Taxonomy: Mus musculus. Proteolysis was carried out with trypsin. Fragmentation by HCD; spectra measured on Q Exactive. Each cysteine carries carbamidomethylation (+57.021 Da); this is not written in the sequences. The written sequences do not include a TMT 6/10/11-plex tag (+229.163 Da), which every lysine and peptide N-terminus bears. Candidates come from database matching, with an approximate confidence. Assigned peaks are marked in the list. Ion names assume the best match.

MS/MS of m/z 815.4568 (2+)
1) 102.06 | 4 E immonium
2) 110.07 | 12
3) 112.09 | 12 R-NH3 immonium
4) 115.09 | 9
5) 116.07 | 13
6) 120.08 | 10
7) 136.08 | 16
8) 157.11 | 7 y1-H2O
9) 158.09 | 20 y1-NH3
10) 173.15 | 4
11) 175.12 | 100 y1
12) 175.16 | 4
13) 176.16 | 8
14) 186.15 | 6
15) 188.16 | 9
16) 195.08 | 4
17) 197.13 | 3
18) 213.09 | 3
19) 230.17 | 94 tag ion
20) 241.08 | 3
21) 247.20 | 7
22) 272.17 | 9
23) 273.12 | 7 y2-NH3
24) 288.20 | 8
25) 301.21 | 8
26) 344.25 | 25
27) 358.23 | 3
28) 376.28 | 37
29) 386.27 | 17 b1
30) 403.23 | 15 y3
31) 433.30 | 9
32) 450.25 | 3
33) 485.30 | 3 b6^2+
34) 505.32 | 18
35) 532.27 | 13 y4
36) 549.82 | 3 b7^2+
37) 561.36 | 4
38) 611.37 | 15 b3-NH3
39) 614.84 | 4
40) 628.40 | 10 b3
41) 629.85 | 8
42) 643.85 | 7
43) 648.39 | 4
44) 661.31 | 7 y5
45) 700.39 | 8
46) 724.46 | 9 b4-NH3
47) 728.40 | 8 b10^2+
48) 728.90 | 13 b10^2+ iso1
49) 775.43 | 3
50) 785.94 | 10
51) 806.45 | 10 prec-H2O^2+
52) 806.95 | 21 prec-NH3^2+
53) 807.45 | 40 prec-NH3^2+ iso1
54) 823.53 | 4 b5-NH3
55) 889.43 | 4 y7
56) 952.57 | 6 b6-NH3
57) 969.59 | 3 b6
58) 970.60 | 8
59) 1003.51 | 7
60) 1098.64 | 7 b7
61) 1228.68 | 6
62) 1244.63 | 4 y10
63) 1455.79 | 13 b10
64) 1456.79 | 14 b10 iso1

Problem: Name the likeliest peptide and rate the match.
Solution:
- RIQ[Deamidated]LVEEELDR, 95%

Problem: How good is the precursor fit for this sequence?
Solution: m/z calculated: 815.4541. Resulting error: +3.3 ppm.

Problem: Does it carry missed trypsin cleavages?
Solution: 1, located after R1.

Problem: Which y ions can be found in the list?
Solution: y1, y3, y4, y5, y7 and y10.

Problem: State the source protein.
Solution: Tropomyosin beta chain (Tpm2, P58774), residues 91 to 101 (other genes whose proteins hold it: 3).